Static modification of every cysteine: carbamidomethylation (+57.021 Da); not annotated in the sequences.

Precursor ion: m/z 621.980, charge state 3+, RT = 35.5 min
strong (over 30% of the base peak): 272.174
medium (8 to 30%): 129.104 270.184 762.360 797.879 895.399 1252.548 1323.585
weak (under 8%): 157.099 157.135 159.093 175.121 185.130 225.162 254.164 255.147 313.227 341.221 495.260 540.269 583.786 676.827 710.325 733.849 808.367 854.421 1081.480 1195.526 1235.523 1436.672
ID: GVLAGNWSGTYTGGRDPR
Confidence in the match: 0.99
Other possibilities: -
Modifications: none
Explained intensity: 71%
Taxon: Homo sapiens
Neutral mass: 1862.918 Da
Residues the ladder does not order: G1-V2, G9-D16
Peak labels:
  272.174 y2
  270.184 b3
  129.104 a2
  762.360 y14^2+
  797.879 y15^2+
  157.099 b2
  175.121 y1
  854.421 y16^2+
  255.147 y2-NH3
  185.130 LA internal
  157.135 LA-CO internal
  583.786 y11^2+
  341.221 b4
  254.164 y2-H2O
  676.827 y12^2+
  733.849 y13^2+
  313.227 a4
  159.093 W immonium
  495.260 b6-NH3
  540.269 y10^2+

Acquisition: The material is from Homo sapiens. Note that fragmentation was by HCD.